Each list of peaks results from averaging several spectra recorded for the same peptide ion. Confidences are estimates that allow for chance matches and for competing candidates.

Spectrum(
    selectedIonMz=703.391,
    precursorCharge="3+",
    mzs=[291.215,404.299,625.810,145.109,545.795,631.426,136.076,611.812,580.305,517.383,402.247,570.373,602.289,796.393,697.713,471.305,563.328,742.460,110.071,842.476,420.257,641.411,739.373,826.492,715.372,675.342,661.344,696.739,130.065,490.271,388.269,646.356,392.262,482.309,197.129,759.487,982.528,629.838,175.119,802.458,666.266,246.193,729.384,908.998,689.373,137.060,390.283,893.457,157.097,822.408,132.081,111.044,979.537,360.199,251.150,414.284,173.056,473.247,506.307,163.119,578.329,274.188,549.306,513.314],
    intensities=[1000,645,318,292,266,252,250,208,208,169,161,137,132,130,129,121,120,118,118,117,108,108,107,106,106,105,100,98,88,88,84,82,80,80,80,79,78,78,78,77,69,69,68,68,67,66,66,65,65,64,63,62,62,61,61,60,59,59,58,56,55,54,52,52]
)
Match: [iTRAQ4plex]-FFSK[iTRAQ4plex]YEC[Carbamidomethyl]VQNIIK[iTRAQ4plex] (almost certain, 99%)
PTMs: an iTRAQ 4-plex tag on the N-terminus, an iTRAQ 4-plex tag on K4, carbamidomethylation on C7 and an iTRAQ 4-plex tag on K13 | Formula: C90[13C]9H154N21[15N]3O24S | Calculated monoisotopic mass: 2107.1502 Da | Explained intensity: 49%
Peaks accounted for:
* 291.215 = y1
* 404.299 = y2
* 625.810 = b7 2+
* 145.109 = whole tag
* 545.795 = b6 2+
* 631.426 = y4
* 136.076 = Y immonium
* 517.383 = y3
* 796.393 = b10 2+
* 697.713 = precursor-NH3 3+
* 742.460 = y5-NH3
* 739.373 = b9 2+
* 675.342 = b8 2+
* 759.487 = y5
* 908.998 = y12 2+
* 274.188 = y1-NH3

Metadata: Organism(s): Plasmodium falciparum. Ion dissociation was performed by HCD.